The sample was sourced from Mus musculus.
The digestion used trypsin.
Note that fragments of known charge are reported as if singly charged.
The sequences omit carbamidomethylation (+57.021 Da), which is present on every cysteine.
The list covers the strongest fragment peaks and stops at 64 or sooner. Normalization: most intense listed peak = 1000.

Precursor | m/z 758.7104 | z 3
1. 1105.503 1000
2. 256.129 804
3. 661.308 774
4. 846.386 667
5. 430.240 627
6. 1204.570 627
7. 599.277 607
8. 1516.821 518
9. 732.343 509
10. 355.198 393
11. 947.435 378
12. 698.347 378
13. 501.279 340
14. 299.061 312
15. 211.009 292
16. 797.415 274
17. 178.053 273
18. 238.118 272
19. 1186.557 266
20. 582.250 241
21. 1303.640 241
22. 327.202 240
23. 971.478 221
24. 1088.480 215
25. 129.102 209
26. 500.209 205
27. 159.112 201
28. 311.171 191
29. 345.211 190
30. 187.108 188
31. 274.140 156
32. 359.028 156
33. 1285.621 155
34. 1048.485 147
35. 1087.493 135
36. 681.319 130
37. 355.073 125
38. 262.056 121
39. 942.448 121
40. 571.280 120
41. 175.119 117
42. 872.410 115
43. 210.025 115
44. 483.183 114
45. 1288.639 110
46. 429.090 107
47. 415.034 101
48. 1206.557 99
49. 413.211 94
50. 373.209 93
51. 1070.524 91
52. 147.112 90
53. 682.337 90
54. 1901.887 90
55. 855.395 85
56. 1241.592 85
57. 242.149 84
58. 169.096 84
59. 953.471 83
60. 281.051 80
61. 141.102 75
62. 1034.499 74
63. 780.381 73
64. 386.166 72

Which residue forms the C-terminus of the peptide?
R = arginine.

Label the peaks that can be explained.
159.11: a2, 169.10: b2-H2O, 175.12: y1, 187.11: b2, 256.13: b3-H2O, 274.14: b3, 345.21: a4, 355.20: b4-H2O, 373.21: b4, 386.17: int(PSNS), 413.21: y4-NH3, 430.24: y4, 500.21: int(PSNSN), 501.28: y5, 599.28: int(PSNSNV), 661.31: y6, 732.34: y7, 846.39: y8, 872.41: b9, 942.45: y19-H2O++, 947.44: y9, 953.47: b10-H2O, 971.48: b10, 1048.49: y10, 1087.49: y11-H2O, 1088.48: y11-NH3, 1105.50: y11, 1186.56: y12-H2O, 1204.57: y12, 1285.62: y13-H2O, 1303.64: y13

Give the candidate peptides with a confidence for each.
VSSVPSNSNVVVGTTNACAPSAR
Confidence: 99%

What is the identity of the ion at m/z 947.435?
m/z 947.435: y9, the last 9 residues (TNACAPSAR), charge 1+.